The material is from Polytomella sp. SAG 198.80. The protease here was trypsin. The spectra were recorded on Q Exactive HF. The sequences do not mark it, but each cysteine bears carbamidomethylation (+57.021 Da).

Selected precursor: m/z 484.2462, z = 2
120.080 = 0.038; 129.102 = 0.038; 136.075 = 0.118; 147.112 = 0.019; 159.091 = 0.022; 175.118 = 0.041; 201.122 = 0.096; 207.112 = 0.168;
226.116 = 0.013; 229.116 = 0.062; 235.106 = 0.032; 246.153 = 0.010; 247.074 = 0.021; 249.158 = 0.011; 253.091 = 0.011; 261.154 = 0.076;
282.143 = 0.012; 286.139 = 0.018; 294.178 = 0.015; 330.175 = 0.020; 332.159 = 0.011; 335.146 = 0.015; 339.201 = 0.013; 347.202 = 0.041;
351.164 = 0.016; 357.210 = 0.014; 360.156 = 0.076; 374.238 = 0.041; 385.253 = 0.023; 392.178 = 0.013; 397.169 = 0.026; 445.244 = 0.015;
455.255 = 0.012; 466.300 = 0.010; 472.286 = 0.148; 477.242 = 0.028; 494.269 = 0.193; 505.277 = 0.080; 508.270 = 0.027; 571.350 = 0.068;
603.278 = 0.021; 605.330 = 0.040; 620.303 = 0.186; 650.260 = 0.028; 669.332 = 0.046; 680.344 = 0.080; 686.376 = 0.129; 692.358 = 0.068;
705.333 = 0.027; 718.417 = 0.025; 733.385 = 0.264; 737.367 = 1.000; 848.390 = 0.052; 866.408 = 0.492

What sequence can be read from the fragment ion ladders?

Precursor (2+) at m/z 484.2462: neutral mass 966.478 Da.

y ladder, read from the C-terminal end, beginning with water plus a proton (19.018):
y1 147.112: +128.094 = K
y2 261.154: +114.042 = N
y3 374.238: +113.084 = L/I
y4 505.277: +131.039 = M
y5 620.303: +115.026 = D
y6 733.385: +113.082 = L/I
Step from the final y ion to the whole peptide (MH+): 234.10 = a gap consistent with A + Y, or F + S, or H + P

From these steps alone: [gap 234.10]LDMLNK. I and L are not distinguished.

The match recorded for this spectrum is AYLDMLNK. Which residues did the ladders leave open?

- AY: calculated 234.100, observed 234.10
Total: 966.484 Da calculated, 966.478 Da from the precursor.

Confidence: almost certain, 99%
Assigned peaks: y1-H2O+ 129.102; imm Y 136.075; y1+ 147.112; a2+ 207.112; b2+ 235.106; y2+ 261.154; y3-NH3+ 357.210; int(LDM) 360.156; y3+ 374.238; int(YLD) 392.178; y4+ 505.277; y5-NH3+ 603.278; y5+ 620.303; y6+ 733.385